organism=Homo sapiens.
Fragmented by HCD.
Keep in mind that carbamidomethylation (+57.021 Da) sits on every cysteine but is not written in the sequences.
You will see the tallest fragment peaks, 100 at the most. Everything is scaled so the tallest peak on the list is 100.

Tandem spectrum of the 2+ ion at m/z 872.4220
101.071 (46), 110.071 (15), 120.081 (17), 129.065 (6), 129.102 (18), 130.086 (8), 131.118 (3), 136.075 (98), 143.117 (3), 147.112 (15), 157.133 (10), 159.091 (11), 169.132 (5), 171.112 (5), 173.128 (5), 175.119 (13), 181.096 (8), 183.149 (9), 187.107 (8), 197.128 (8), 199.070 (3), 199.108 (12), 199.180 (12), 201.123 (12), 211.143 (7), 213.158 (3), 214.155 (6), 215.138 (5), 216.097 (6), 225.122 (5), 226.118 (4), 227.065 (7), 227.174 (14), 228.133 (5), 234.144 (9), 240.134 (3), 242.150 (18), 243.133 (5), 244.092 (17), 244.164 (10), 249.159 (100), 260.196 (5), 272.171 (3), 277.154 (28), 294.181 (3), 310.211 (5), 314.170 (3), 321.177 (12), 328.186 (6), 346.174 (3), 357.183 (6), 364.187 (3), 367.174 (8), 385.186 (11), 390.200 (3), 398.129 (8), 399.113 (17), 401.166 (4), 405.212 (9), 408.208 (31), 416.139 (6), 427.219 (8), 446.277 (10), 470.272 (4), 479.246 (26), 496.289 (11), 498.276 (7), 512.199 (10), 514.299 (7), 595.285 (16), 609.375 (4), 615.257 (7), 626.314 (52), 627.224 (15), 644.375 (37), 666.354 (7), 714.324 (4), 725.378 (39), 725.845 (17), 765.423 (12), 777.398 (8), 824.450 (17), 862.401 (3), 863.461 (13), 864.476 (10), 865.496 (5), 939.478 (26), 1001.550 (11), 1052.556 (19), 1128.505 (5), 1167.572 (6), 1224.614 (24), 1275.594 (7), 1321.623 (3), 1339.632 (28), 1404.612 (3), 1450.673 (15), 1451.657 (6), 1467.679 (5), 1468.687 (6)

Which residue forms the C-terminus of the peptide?
Lysine, symbol K.

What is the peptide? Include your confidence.
YLQDGDLDVVFASSSK
Assignment confidence: firm, 99%
Close rivals: none in contention

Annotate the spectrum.
147.112 → y1
234.144 → y2
321.177 → y3
408.208 → y4
479.246 → y5
626.314 → y6
725.378 → y7
824.450 → y8
939.478 → y9
1052.556 → y10
1167.572 → y11
1224.614 → y12
1339.632 → y13
1467.679 → y14
277.154 → b2
405.212 → b3
129.102 → y1-H2O
130.086 → y1-NH3
390.200 → y4-H2O
1321.623 → y13-H2O
1450.673 → y14-NH3
725.845 → y14-NH3²⁺
249.159 → a2
214.155 → int. LQ-CO
216.097 → int. QD-CO
242.150 → int. LQ
244.092 → int. QD
314.170 → int. DVV
328.186 → int. LDV
401.166 → int. DGDL
416.139 → int. QDGD
101.071 → Q immonium
120.081 → F immonium
136.075 → Y immonium
1468.687 → y14+i

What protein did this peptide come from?
Cation-independent mannose-6-phosphate receptor (IGF2R, P11717), residues 2216 to 2231.

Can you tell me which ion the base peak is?
m/z 249.159: a2, the first 2 residues (YL), charge 1+, minus CO.

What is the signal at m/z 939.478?
Identity of m/z 939.478: y9 - the last 9 residues (DVVFASSSK), charge 1+.

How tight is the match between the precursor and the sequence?
Taking 872.4254 as the calculated m/z, the error equals -3.9 ppm.